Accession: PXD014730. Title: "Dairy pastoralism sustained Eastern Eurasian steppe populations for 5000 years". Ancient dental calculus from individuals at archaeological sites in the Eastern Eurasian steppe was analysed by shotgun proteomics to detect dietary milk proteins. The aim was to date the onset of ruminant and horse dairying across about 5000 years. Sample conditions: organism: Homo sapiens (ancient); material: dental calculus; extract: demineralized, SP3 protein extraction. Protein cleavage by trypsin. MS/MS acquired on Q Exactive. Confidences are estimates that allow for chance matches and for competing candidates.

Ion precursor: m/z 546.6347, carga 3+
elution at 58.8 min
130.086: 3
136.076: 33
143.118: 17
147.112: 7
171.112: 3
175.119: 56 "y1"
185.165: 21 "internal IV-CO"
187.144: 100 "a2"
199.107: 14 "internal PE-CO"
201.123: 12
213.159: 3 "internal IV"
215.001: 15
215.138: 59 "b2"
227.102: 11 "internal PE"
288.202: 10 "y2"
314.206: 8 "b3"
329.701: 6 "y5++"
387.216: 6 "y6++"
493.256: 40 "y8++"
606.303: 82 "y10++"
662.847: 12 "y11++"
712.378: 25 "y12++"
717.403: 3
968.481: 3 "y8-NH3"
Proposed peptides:
* TIVLPEPDDDRVLR | secure
Mods: none
Cleavages seen: 8 of 13
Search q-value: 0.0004
Measured neutral mass: 1636.882 Da
Order not shown by the fragments: T1-I2, P5-E6, P7-D8, D10-V12